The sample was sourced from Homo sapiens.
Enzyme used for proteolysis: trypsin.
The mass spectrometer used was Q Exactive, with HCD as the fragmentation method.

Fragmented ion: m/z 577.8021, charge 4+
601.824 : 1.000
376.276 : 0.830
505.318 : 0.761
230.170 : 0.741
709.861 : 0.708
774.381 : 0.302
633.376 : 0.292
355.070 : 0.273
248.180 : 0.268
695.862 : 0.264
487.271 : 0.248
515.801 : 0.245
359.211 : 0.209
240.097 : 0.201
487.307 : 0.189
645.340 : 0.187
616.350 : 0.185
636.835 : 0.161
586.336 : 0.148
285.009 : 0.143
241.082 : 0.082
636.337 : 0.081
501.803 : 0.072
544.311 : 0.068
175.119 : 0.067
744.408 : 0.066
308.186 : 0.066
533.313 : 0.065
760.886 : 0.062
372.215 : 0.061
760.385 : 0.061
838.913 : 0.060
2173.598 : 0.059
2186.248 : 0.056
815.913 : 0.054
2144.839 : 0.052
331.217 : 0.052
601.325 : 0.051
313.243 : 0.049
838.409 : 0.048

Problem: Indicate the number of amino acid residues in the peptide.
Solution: 14 residues.

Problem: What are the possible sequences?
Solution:
* (tmt)-EQEGK(tmt)GDSEEQQEK(tmt), probability 0.99

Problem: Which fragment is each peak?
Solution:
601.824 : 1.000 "b7++"
376.276 : 0.830 "y1"
505.318 : 0.761 "y2"
230.170 : 0.741 "cleaved tag"
709.861 : 0.708 "b9++"
774.381 : 0.302 "b10++"
633.376 : 0.292 "y3"
355.070 : 0.273 "unknown"
248.180 : 0.268 "unknown"
695.862 : 0.264 "unknown"
487.271 : 0.248 "b2"
515.801 : 0.245 "b5++"
359.211 : 0.209 "b1"
240.097 : 0.201 "unknown"
487.307 : 0.189 "y2-H2O"
645.340 : 0.187 "b8++"
616.350 : 0.185 "y3-NH3"
636.835 : 0.161 "unknown"
586.336 : 0.148 "unknown"
285.009 : 0.143 "unknown"
241.082 : 0.082 "unknown"
636.337 : 0.081 "b8-H2O++"
501.803 : 0.072 "unknown"
544.311 : 0.068 "b6++"
175.119 : 0.067 "unknown"
744.408 : 0.066 "y4-NH3"
308.186 : 0.066 "y3-H2O++"
533.313 : 0.065 "unknown"
760.886 : 0.062 "unknown"
372.215 : 0.061 "y4-H2O++"
760.385 : 0.061 "unknown"
838.913 : 0.060 "b11++ 13C"
2173.598 : 0.059 "unknown"
2186.248 : 0.056 "unknown"
815.913 : 0.054 "unknown"
2144.839 : 0.052 "unknown"
331.217 : 0.052 "a1"
601.325 : 0.051 "unknown"
313.243 : 0.049 "unknown"
838.409 : 0.048 "b11++"

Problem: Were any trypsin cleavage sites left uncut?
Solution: 1 altogether: after K5.

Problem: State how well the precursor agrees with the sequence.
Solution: The deviation from the calculated m/z of 577.8022 is -0.3 ppm.

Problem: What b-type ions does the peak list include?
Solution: b1, b2, b5, b6, b7, b8, b9, b10 and b11.